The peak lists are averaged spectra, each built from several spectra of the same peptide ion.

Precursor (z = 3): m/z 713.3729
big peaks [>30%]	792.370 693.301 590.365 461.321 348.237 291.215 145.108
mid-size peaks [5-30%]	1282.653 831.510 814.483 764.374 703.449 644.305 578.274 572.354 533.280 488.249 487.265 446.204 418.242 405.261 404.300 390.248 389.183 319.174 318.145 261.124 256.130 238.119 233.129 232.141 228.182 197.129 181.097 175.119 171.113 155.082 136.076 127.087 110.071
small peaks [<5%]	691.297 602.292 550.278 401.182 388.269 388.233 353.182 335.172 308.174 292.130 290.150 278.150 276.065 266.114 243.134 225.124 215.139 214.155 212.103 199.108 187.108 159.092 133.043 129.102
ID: [iTRAQ4plex]-SSVC[Carbamidomethyl]DVPTGPYQLELGK[iTRAQ4plex]
Estimated confidence: firm, 99%
Mods: an iTRAQ 4-plex tag on the N-terminus, carbamidomethylation on C4 and an iTRAQ 4-plex tag on K17; Explained intensity: 84%; Backbone bonds with an ion: 12 of 16; Order not shown by the fragments: P7-Y11
Fragment annotation: {"291.215": "y_1 +K[iTRAQ4plex]", "348.237": "y_2 +G", "461.321": "y_3 +L", "590.365": "y_4 +E", "703.449": "y_5 +L", "831.510": "y_6 +Q", "232.141": "b_1 +[iTRAQ4plex]-S", "319.174": "b_2 +S", "418.242": "b_3 +V", "578.274": "b_4 +C[Carbamidomethyl]", "693.301": "b_5 +D", "792.370": "b_6 +V", "572.354": "y_4-H2O", "814.483": "y_6-NH3", "390.248": "a_3", "550.278": "a_4", "764.374": "a_6", "127.087": "int(GP-CO)", "155.082": "int(GP)", "171.113": "int(LG)", "181.097": "int(PT-H2O)", "187.108": "int(SV)", "197.129": "int(VP)", "199.108": "int(PT)", "215.139": "int(LE-CO)", "225.124": "int(LE-H2O)", "233.129": "int(PY-CO)", "238.119": "int(PTG-H2O)", "243.134": "int(LE)", "256.130": "int(PTG)", "261.124": "int(PY)", "276.065": "int(C[Carbamidomethyl]D)", "292.130": "int(YQ)", "318.145": "int(GPY)", "353.182": "int(PTGP)", "389.183": "int(PYQ)", "446.204": "int(GPYQ)", "644.305": "int(PTGPYQ)", "133.043": "immonium C(cam)", "136.076": "immonium Y", "145.108": "intact tag"}

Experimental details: The sample was obtained from Plasmodium falciparum. Note that fragmentation was by HCD.